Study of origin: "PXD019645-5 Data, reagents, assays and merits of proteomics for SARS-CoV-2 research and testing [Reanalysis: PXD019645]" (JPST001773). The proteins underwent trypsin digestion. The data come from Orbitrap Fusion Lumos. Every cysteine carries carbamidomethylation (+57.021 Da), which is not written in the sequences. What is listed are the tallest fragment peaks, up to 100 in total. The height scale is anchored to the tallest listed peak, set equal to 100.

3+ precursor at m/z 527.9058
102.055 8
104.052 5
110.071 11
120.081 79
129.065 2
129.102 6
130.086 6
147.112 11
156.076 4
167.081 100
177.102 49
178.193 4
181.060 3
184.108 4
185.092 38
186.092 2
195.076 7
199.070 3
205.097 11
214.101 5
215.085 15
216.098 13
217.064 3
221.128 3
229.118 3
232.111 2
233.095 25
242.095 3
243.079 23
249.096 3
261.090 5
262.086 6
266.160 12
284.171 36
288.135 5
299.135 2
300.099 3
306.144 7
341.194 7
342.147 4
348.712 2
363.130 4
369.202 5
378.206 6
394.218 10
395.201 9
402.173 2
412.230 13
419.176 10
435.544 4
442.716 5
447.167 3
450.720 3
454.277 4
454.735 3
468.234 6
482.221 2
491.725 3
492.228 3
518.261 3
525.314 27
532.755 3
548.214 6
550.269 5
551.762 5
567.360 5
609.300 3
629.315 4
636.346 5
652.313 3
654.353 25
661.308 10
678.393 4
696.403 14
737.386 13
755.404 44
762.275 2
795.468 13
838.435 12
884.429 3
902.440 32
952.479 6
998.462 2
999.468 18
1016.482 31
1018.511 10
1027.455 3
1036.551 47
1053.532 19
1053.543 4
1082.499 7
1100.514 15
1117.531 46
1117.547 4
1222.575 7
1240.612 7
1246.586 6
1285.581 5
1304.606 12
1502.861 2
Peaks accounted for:
  147.112 y1+ +K
  284.171 y2+ +H
  412.230 y3+ +Q
  525.314 y4+ +I
  654.353 y5+ +E
  755.404 y6+ +T
  378.206 y6++
  902.440 y7+ +M[+15.9949]
  1016.482 y8+ +N
  1117.531 y9+ +T
  661.308 y11++ +GF
  261.090 b2+ +EM
  129.102 y1-H2O+
  130.086 y1-NH3+
  266.160 y2-H2O+
  394.218 y3-H2O+
  395.201 y3-NH3+
  636.346 y5-H2O+
  369.202 y6-H2O++
  838.435 y7-CH4SO+
  884.429 y7-H2O+
  442.716 y7-H2O++
  952.479 y8-CH4SO+
  1053.532 y9-CH4SO+
  1246.586 y10-H2O+
  629.315 y11-CH4SO++
  652.313 y11-H2O++
  243.079 b2-H2O+
  300.099 b3-H2O+
  447.167 b4-H2O+
  548.214 b5-H2O+
  102.055 a1+
  233.095 a2+
  177.102 internal GF-CO
  205.097 internal GF
  216.098 internal TN
  262.086 internal NM[+15.9949]
  288.135 internal GFT-H2O
  306.144 internal GFT
  363.130 internal TNM[+15.9949]
  104.052 immonium M
  110.071 immonium H
  120.081 immonium F
Candidate peptides:
1. EMGFTNM[+15.9949]TEIQHK, confident, 99%
Mods: oxidation on M7
Calculated monoisotopic mass: 1580.6963 Da
Precursor mass error: -0.5 ppm
Bond coverage: 10 of 12
Precursor neutral mass: 1580.696 Da
Stretches of unproven order: E1-M2, G3-F4